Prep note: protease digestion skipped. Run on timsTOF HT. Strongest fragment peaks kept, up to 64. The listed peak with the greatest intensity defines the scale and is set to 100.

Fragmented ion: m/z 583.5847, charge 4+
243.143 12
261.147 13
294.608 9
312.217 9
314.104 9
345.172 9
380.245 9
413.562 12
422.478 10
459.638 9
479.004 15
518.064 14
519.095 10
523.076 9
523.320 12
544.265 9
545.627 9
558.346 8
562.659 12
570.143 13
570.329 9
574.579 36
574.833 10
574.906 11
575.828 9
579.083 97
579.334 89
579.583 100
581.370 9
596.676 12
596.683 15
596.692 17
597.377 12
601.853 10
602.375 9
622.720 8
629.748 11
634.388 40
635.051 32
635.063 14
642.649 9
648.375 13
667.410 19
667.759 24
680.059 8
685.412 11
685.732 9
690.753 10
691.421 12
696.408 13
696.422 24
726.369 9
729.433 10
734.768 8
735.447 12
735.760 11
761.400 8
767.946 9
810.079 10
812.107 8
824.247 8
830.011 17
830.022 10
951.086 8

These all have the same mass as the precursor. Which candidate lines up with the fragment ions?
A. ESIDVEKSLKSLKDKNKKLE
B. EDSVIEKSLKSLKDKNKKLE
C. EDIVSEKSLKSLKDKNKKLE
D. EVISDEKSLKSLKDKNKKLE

The answer is EDSVIEKSLKSLKDKNKKLE, option B. Matching b and y ions: 9 for A, 13 for B, 10 for C and 9 for D.

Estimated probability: 99%
Peaks accounted for:
p-NH3^4+ 13C 579.583
p-H2O^4+ 579.083
p-NH3^4+ 579.334
y16^3+ 634.388
y18^3+ 696.422
y17^3+ 667.410
y15^3+ 596.692
y14^2+ 830.011
b17^3+ 648.375
y2 261.147
y10^2+ 601.853
b5 544.265
y6^2+ 380.245
b3-H2O 314.104
y16^2+ 951.086
y19^3+ 734.768
y9^2+ 558.346